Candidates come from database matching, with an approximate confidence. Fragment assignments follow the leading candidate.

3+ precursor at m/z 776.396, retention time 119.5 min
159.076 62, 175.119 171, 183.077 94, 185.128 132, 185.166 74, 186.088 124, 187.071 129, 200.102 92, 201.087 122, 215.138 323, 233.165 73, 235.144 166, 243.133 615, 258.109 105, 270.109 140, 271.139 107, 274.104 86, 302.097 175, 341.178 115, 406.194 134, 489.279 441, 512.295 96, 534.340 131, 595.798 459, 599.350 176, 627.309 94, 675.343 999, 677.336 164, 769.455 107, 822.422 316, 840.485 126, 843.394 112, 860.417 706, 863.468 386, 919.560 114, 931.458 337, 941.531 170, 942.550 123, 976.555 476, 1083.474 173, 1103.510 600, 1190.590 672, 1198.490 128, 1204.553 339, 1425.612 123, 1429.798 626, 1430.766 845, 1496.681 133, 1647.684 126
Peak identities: 175.119 (y1 +R), 489.279 (y4 +SNI), 675.343 (y6 +GE), 860.417 (y8 +GQ), 931.458 (y9 +A), 1103.510 (y11 +GD), 1204.553 (y12 +T), 185.128 (b2 +IA), 534.340 (b5 +LVH), 863.468 (b9), 976.555 (b10 +L), 843.394 (y8-NH3), 274.104 (internal TGD)
Proposed sequence: IALVHNGSALFTGDAGQGESNIR
Probability: 99%
Mods: none | Elemental formula: C99H159N31O34 | Calculated mass: 2326.1666 Da | Matched intensity: 40% | Cleavages seen: 11 of 22 | Source protein: site-specific DNA-methyltransferase (adenine-specific) (PA2735, Q9I0A7) | Location: 383-405 | Measured neutral mass: 2326.166 Da

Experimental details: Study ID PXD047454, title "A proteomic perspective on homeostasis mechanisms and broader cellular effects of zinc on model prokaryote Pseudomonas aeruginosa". Organism of origin: Pseudomonas aeruginosa PAO1. Digestion of the proteins employed trypsin. The peptides were measured on Q Exactive.